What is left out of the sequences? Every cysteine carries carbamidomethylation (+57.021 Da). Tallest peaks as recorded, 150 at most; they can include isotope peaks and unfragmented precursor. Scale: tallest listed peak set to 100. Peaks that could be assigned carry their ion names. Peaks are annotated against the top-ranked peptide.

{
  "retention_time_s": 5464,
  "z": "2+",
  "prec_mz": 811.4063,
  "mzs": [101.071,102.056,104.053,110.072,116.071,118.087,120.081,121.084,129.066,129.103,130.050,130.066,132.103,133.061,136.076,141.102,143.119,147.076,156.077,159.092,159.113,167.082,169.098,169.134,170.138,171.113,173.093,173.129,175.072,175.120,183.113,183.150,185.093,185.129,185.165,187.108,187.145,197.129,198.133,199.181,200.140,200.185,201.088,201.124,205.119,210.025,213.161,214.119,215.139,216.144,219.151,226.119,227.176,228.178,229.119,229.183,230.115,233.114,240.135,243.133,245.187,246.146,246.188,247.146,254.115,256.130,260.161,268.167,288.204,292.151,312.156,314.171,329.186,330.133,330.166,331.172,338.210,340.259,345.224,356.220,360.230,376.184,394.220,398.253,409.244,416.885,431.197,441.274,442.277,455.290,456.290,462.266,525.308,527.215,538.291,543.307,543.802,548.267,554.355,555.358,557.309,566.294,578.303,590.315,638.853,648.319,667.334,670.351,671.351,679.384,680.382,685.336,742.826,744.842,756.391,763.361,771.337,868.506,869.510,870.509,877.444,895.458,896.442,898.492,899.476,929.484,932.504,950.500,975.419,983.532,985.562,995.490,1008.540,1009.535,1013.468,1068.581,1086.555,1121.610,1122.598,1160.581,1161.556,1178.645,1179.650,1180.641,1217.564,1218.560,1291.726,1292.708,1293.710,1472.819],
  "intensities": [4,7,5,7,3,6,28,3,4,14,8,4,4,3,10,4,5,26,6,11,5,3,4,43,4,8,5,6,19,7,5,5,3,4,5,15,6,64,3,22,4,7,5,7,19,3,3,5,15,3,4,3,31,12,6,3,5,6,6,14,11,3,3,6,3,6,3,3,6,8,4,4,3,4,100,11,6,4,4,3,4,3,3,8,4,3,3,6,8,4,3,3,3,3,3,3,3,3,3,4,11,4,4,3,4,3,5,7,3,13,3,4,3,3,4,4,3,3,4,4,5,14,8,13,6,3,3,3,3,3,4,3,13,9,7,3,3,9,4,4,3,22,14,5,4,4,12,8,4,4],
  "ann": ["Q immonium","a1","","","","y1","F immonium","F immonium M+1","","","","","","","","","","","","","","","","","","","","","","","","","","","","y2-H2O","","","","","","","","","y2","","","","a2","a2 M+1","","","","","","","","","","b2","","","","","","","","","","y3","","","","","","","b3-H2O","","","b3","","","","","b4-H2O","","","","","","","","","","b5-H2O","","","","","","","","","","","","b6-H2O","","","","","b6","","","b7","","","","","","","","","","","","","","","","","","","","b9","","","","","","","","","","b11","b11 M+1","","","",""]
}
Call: ELLAEEAQEFGLSSV, fairly confident, 85%
Modifications: none | Molecular formula: C71H112N16O27 | Calculated mass: 1620.7883 Da | Precursor error: +6.0 ppm | Bond coverage: 9 of 14 | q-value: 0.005 | Specificity: one end was not made by the enzyme

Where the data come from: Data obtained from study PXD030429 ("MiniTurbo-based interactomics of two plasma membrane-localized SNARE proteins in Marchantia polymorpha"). Species sampled: Marchantia polymorpha. Streptavidin or Myc-Trap pulldown, on-bead trypsin digestion, stage-tip desalting; nanoLC C18 (EASY-nLC) coupled to Q Exactive (Plus), DDA Top10/Top15 HCD. Protein digestion was performed with trypsin. Acquired on Q Exactive with HCD.